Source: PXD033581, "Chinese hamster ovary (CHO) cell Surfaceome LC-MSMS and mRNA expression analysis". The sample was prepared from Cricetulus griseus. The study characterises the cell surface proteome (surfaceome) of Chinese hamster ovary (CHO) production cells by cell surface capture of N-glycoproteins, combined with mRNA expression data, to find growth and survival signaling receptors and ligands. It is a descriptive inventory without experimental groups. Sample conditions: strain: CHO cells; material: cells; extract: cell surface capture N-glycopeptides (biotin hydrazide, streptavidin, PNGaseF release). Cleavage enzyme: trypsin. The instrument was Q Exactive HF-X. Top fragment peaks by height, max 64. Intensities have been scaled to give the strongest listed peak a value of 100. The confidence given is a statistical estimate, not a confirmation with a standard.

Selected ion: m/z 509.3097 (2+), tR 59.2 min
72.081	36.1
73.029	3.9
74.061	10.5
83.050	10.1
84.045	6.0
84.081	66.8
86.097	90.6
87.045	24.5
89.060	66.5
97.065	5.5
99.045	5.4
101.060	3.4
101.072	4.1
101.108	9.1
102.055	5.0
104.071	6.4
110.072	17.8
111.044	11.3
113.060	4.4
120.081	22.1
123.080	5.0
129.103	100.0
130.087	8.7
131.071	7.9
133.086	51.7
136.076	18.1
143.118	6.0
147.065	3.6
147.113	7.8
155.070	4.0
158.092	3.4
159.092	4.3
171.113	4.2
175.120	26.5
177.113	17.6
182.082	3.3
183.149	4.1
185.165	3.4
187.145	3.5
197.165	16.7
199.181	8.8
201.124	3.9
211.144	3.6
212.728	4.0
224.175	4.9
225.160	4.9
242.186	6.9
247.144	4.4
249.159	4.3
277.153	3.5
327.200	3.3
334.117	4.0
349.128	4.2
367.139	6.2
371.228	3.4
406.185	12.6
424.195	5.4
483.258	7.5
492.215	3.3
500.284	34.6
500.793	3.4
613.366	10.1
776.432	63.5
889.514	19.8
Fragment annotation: [(175.120, "y1"), (500.284, "y4"), (613.366, "y5"), (776.432, "y6"), (889.514, "y7"), (242.186, "b2"), (158.092, "y1-NH3"), (483.258, "y4-NH3"), (224.175, "b2-H2O"), (225.160, "b2-NH3"), (101.108, "a1"), (500.793, "precursor-NH3^2"), (84.081, "imm. K-NH3"), (86.097, "imm. L/I"), (136.076, "imm. Y")]
Proposed sequence: KIYIPLN(deam)R
Match probability: 95%
PTMs: deamidation on N7
Elemental formula: C48H80N12O12
Precursor mass error: +2.9 ppm
Intensity explained: 39%
Cleavages seen: 5 of 7
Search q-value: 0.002
Protein match: Nicastrin (Ncstn, A0A8C2QG42)
Residues: 39-46
Order not fixed by the main ion series: P5-N7